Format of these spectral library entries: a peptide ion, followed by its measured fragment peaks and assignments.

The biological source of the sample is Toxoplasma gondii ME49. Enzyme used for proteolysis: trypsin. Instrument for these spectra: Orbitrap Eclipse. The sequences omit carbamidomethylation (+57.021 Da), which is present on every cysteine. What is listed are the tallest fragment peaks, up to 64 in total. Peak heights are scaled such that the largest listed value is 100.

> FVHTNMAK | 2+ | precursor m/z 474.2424
[84.081, 23] imm. K-NH3
[86.096, 3]
[104.053, 10] imm. M
[110.071, 51] imm. H
[120.081, 85] imm. F
[129.102, 37] y1-H2O
[130.086, 26] y1-NH3
[147.113, 36] y1
[166.061, 2]
[175.119, 3]
[200.139, 4] y2-H2O
[216.098, 8] int. TN
[218.150, 18] y2
[219.149, 73] a2
[220.108, 3]
[237.135, 8] int. VH
[239.114, 13] int. HT
[246.091, 3] int. NM
[247.144, 7] b2
[265.129, 2]
[291.120, 4]
[309.130, 3]
[317.131, 3]
[327.672, 10]
[335.145, 4] int. HTN-H2O
[342.169, 42] y6-H2O++
[347.138, 8] int. TNM
[349.190, 7] y3
[351.174, 100] y6++
[353.157, 11] int. HTN
[366.192, 8] b3-H2O
[384.203, 18] b3
[391.703, 9] y7-H2O++
[400.708, 17] y7++
[418.177, 5] int. TNMA
[446.205, 3] y4-NH3
[456.202, 5]
[456.724, 6]
[463.233, 19] y4
[465.237, 5] parent-H2O++
[466.187, 5]
[484.197, 18] int. HTNM
[485.251, 4] b4
[509.229, 3]
[527.242, 5]
[537.224, 10]
[546.270, 3] y5-H2O
[555.235, 26]
[564.280, 54] y5
[573.245, 6]
[574.264, 5]
[581.281, 7] b5-H2O
[583.264, 2]
[599.293, 16] b5
[654.318, 5]
[683.328, 19] y6-H2O
[684.312, 4] y6-NH3
[701.338, 80] y6
[702.325, 3]
[712.320, 4] b6-H2O
[730.333, 14] b6
[783.357, 3] b7-H2O
[800.406, 8] y7
[801.368, 5] b7
Estimated probability: 99%

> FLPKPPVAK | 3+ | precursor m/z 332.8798
[83.060, 1]
[84.044, 6]
[84.080, 19] imm. K-NH3
[86.096, 32] imm. L/I
[91.054, 1]
[98.060, 2]
[99.092, 2]
[103.054, 3]
[110.071, 5]
[112.086, 2]
[115.086, 2]
[116.070, 4]
[120.080, 100] imm. F
[126.054, 2]
[129.102, 69] y1-H2O
[130.086, 7] y1-NH3
[136.075, 5]
[143.081, 1]
[147.112, 7] y1
[158.092, 4]
[159.076, 1]
[167.117, 2] int. PP-CO
[169.133, 6] int. PV-CO
[171.076, 2]
[175.119, 12]
[185.164, 1]
[195.077, 1]
[195.112, 4] int. PP
[196.144, 1]
[197.128, 7] int. PV
[200.139, 3] y2-H2O
[201.124, 2] y2-NH3
[218.149, 12] y2
[226.155, 9] int. PK
[232.138, 1]
[233.164, 22] a2
[240.113, 14]
[246.172, 1]
[254.150, 2]
[256.165, 4] y5++
[261.161, 2] b2
[268.109, 1]
[268.165, 4] int. PVA
[271.177, 1]
[286.176, 2]
[288.204, 2]
[294.181, 9] int. PPV
[317.217, 2] y3
[323.656, 3]
[325.663, 3]
[336.656, 1]
[337.222, 1]
[345.170, 1]
[359.186, 1]
[365.218, 8] int. PPVA
[379.209, 4]
[383.229, 12]
[387.270, 3]
[396.262, 1] y4-H2O
[414.271, 15] y4
[490.207, 1]
[493.314, 5]
[511.324, 45] y5
[639.420, 2] y6
Estimated probability: 99%

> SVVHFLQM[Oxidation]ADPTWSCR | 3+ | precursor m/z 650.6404
[110.071, 6] imm. H
[120.080, 4] imm. F
[136.075, 3]
[159.092, 6] imm. W
[159.112, 15] a2
[171.112, 5] int. PT-CO
[175.119, 6] y1
[187.107, 7] b2
[199.108, 4] int. PT
[201.122, 3]
[219.079, 6] int. M[Oxidation]A
[233.166, 3]
[259.073, 3]
[270.107, 2]
[270.971, 2]
[285.135, 4] int. HF
[328.200, 3]
[330.113, 2]
[334.107, 6] int. M[Oxidation]AD
[383.718, 2]
[394.680, 3] y6-H2O++
[403.684, 15] y6++
[406.225, 5] b7++
[422.182, 13] y3
[423.236, 7] b4
[425.234, 3]
[425.737, 3]
[444.155, 2]
[447.743, 4]
[465.747, 2]
[471.738, 2]
[479.744, 11] b8++
[526.273, 3] int. HFLQ
[532.762, 2]
[540.779, 4]
[542.305, 3] a5
[552.296, 2] b5-H2O
[570.304, 16] b5
[591.233, 3] y4-NH3
[601.328, 3]
[608.261, 22] y4
[683.389, 15] b6
[700.417, 2]
[709.310, 18] y5
[719.301, 5]
[727.369, 5]
[773.449, 2]
[788.354, 13] y6-H2O
[795.368, 2]
[806.362, 100] y6
[811.446, 22] b7
[826.438, 4]
[859.372, 3]
[862.463, 5]
[863.463, 5]
[894.471, 2]
[921.386, 7] y7
[958.468, 7]
[992.427, 6] y8
[1029.505, 3]
[1080.544, 5] b10-CH4SO
[1144.546, 7] b10
[1145.556, 8] b10 isotope
[1191.618, 3]
Estimated probability: 99%

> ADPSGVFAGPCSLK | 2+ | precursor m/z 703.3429
[91.292, 3]
[101.071, 3]
[110.071, 7]
[113.864, 3]
[120.080, 11] imm. F
[126.696, 4]
[129.102, 8] y1-H2O
[136.075, 9]
[147.112, 8] y1
[157.096, 9] int. GV
[159.077, 5] a2
[175.119, 10]
[185.092, 18] int. PS
[187.144, 6]
[201.087, 5]
[215.140, 10]
[224.104, 11] int. PSG-H2O
[242.113, 22] int. PSG
[245.130, 5]
[275.126, 9]
[282.111, 5]
[313.187, 28]
[341.181, 22] int. PSGV
[347.230, 7] y3
[370.153, 6]
[379.158, 7]
[393.228, 8]
[428.179, 6] b5
[435.698, 10]
[471.221, 13]
[488.249, 8] int. PSGVF
[522.280, 12]
[522.792, 21]
[527.245, 11] b6
[576.235, 6]
[593.308, 14]
[604.314, 18] y5
[610.312, 39] y12++
[611.274, 6]
[661.335, 49] y6
[664.342, 18]
[732.374, 42] y7
[739.298, 7]
[744.461, 12]
[757.310, 30]
[794.008, 5]
[824.376, 15]
[842.406, 7]
[870.396, 16]
[879.440, 100] y8
[911.409, 11]
[941.428, 16]
[946.535, 9]
[947.520, 6]
[968.426, 39]
[978.510, 16] y9
[1035.531, 48] y10
[1039.460, 25]
[1044.574, 10]
[1122.559, 37] y11
[1124.473, 7]
[1132.557, 9]
[1168.503, 10]
[1219.611, 10] y12
Estimated probability: 99%

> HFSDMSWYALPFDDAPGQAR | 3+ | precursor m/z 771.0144
[120.081, 27] imm. F
[129.102, 9]
[130.065, 6]
[136.075, 39] imm. Y
[147.113, 6]
[159.091, 11] imm. W
[175.120, 7] y1
[187.145, 8]
[201.124, 7]
[213.159, 6]
[214.118, 6]
[215.139, 6]
[217.134, 12]
[229.118, 6]
[233.165, 25]
[244.166, 32]
[261.160, 8]
[297.156, 9]
[315.166, 6]
[325.187, 8]
[360.157, 10] int. PFD
[375.202, 6]
[376.197, 6]
[446.277, 7]
[475.184, 6] int. PFDD
[527.710, 7] b8++
[528.290, 22] y5
[537.256, 25] y10++
[599.328, 39] y6
[618.239, 8] b5
[626.853, 6]
[687.253, 9] b6-H2O
[705.272, 12] b6
[709.287, 8]
[714.362, 12] y7
[733.409, 6]
[780.450, 6]
[811.943, 7]
[812.445, 13]
[812.929, 8]
[829.381, 19] y8
[860.500, 6]
[863.365, 6]
[873.336, 9] b7-H2O
[873.812, 6]
[874.309, 7]
[891.346, 29] b7
[909.329, 10]
[919.499, 8]
[959.386, 6]
[976.455, 20] y9
[1000.519, 7]
[1026.062, 6]
[1054.401, 10]
[1055.429, 10]
[1073.502, 100] y10
[1103.653, 13]
[1104.653, 24]
[1125.448, 26] b9
[1238.535, 10] b10
[1239.542, 15]
[1251.698, 6]
[1252.693, 7]
[1464.803, 6]
Estimated probability: 99%